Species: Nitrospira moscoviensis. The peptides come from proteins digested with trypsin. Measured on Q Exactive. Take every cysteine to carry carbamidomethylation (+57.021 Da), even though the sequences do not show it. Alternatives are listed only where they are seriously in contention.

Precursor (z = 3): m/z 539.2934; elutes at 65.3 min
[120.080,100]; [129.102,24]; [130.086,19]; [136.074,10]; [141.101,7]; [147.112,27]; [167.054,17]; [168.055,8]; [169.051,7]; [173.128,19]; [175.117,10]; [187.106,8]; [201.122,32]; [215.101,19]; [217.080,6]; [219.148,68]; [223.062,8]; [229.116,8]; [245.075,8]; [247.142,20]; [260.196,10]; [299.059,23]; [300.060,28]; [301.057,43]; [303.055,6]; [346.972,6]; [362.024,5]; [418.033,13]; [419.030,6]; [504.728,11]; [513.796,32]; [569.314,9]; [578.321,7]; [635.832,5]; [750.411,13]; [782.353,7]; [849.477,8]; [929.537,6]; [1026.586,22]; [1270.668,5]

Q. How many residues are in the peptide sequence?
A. The peptide is 14 residues long.

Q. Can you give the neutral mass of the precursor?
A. Subtract 1.00728 from the m/z and multiply the result by 3: 1614.858 Da.

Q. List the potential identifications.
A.
  VFVDEPGLDRDLLK	almost certain

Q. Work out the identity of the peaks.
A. {"imm(F)": 120.080, "y1-H2O+": 129.102, "y1-NH3+": 130.086, "y1+": 147.112, "int(VD-CO)": 187.106, "int(LD-CO)": 201.122, "int(VD)": 215.101, "int(DE-CO)": 217.080, "a2+": 219.148, "int(LD)": 229.116, "int(DE)": 245.075, "b2+": 247.142, "y2+": 260.196, "y9++": 513.796, "y10-H2O++": 569.314, "y10++": 578.321, "y11++": 635.832, "y8+": 929.537, "y9+": 1026.586, "y11+": 1270.668}

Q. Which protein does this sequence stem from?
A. DNA gyrase subunit B (gyrB, A0A0K2G792), residues 627 to 640.

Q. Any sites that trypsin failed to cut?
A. After R10; 1 in total.

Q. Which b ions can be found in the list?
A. b2.

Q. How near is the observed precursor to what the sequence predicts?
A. The m/z calculates to 539.2945, so the error is -2.1 ppm.